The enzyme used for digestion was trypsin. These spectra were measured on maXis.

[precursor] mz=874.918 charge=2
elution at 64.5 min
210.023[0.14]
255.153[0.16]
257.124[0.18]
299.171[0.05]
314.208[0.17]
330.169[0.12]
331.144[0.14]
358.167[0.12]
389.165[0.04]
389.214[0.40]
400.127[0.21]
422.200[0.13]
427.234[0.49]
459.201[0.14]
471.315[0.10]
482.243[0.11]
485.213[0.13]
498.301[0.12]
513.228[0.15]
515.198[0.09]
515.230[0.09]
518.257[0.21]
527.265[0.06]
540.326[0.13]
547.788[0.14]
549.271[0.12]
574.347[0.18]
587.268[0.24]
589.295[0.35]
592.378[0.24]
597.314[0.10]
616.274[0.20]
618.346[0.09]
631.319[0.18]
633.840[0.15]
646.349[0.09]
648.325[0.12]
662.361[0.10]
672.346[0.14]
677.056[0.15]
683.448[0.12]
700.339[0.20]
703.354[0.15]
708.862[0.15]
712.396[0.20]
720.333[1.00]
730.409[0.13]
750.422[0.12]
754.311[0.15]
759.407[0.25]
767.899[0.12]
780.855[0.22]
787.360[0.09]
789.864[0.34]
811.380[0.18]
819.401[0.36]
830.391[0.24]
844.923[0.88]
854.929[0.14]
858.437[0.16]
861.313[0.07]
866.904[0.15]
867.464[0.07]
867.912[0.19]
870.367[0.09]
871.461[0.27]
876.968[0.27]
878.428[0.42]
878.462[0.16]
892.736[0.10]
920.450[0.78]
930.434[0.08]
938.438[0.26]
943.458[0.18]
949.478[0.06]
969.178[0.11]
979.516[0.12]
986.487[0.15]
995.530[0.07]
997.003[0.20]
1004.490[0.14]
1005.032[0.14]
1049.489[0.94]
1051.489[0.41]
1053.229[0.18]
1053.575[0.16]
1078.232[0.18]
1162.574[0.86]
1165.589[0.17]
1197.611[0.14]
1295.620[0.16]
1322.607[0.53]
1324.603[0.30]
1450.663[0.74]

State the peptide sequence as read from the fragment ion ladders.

Neutral precursor mass: 1747.821 Da, from m/z 874.918 at charge 2+.

y series, C-terminal end first, starting from the mass of water plus a proton (19.018):
y ion 389.214: +370.196 = a gap, left open
y ion 518.257: +129.043 = E
y ion 589.295: +71.038 = A
y ion 720.333: +131.038 = M
y ion 819.401: +99.068 = V
y ion 920.450: +101.049 = T
y ion 1049.489: +129.039 = E
y ion 1162.574: +113.085 = L/I
y ion 1322.607: +160.033 = C(+57.02)
y ion 1450.663: +128.056 = Q
Final y -> MH+: 298.17 = a gap, left open

b ladder (N-terminus first), start = proton (1.007):
b ion 299.171: +298.164 = a gap, left open
b ion 427.234: +128.063 = Q
b ion 700.339: +273.105 = a gap consistent with C(+57.02) + L/I, or S + W
b ion 930.434: +230.095 = a gap consistent with E + T, or M + V

Together the steps give [298.164]QC[Carbamidomethyl]LETVMAE[370.196], with each open stretch written as its mass. L is written for L/I.

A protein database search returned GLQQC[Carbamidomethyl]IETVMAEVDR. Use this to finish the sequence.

The gap of 298.164 is GLQ, calculated 298.164.
The gap of 370.196 is VDR, calculated 370.196.
Calculated mass 1747.823 Da; observed 1747.821 Da.

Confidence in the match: 99%
Labelled peaks:
299.17  b3
389.21  y3
427.23  b4
518.26  y4
589.30  y5
672.35  a6
700.34  b6
720.33  y6
780.86  y13-H2O++
789.86  y13++
811.38  b7-H2O
819.40  y7
920.45  y8
930.43  b8
1049.49  y9
1162.57  y10
1322.61  y11
1450.66  y12